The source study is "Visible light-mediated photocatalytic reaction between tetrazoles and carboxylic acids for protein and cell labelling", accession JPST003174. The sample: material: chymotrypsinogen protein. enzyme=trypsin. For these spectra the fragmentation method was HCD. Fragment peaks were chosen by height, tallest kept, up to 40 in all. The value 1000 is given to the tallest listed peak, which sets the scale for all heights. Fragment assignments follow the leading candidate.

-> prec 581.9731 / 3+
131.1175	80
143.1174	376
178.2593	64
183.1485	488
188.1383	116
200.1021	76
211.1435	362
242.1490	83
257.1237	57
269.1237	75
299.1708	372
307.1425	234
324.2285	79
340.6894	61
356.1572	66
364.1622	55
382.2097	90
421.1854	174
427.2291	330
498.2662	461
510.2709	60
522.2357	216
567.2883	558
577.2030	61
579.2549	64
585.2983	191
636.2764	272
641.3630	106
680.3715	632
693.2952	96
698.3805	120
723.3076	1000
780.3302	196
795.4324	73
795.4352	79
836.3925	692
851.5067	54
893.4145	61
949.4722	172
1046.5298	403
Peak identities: 307.1425 y2 +C(cam)K; 421.1854 y3 +N; 522.2357 y4 +T; 636.2764 y5 +N; 723.3076 y6 +S; 836.3925 y7 +L; 949.4722 y8 +L; 1046.5298 y9 +P; 299.1708 b2 +(cam)-LQ; 427.2291 b3 +Q; 498.2662 b4 +A; 585.2983 b5 +S; 698.3805 b6 +L; 795.4352 b7 +P; 567.2883 b5-H2O; 680.3715 b6-H2O; 143.1174 a1; 183.1485 int LP-CO; 200.1021 int QA; 211.1435 int LP; 257.1237 int QQ; 324.2285 int LPL
Candidate: (cam)-LQQASLPLLSNTNC(cam)K, favoured, 75%